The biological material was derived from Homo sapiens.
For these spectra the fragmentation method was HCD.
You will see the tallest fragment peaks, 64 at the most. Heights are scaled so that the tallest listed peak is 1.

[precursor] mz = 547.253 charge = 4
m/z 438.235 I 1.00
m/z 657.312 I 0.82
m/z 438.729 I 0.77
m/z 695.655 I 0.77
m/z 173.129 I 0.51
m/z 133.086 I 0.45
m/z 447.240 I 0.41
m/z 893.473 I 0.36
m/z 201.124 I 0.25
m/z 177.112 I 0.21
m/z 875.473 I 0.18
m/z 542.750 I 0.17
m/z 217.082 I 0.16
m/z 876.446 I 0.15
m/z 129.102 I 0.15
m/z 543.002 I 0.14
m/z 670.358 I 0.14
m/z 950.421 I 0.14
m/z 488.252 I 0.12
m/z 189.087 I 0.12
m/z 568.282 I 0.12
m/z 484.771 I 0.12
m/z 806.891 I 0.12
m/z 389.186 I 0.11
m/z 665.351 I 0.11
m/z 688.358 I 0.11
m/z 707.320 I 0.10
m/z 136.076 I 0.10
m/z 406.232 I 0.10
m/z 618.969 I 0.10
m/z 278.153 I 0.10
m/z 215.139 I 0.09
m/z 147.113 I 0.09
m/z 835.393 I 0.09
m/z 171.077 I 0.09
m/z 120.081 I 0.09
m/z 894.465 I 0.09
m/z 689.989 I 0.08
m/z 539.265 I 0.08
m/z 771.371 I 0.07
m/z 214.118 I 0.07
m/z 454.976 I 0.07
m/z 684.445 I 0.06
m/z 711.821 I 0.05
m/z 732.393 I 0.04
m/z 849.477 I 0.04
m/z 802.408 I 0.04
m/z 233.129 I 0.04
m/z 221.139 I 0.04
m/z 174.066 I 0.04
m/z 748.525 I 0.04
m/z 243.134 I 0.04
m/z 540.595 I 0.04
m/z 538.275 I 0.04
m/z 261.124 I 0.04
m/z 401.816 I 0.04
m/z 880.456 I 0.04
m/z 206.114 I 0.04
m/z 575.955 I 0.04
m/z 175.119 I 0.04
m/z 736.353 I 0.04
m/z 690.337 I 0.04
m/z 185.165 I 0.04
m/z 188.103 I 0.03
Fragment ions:
147.113  y1 +K
278.153  y2 +M
950.421  y7
707.320  y11++
771.371  y12++ +K
806.891  y13++ +A
575.955  y14+++ +I
618.969  y15+++ +E
657.312  y16+++ +D
695.655  y17+++ +D
217.082  b2 +TD
129.102  y1-H2O
261.124  y2-NH3
389.186  y3-H2O
189.087  a2
542.750  precursor-H2O++++
543.002  precursor-NH3++++
136.076  imm(Y)
Sequences that fit:
1. TDDEIAKYDGKWEVEEMK: 99%
Modifications: none
Backbone bonds with an ion: 10 of 17
Protein match: Calnexin (CANX, P27824)
Protein's organism: Homo sapiens
Precursor neutral mass: 2184.983 Da
Order not fixed by the main ion series: Y8-K11, W12-E16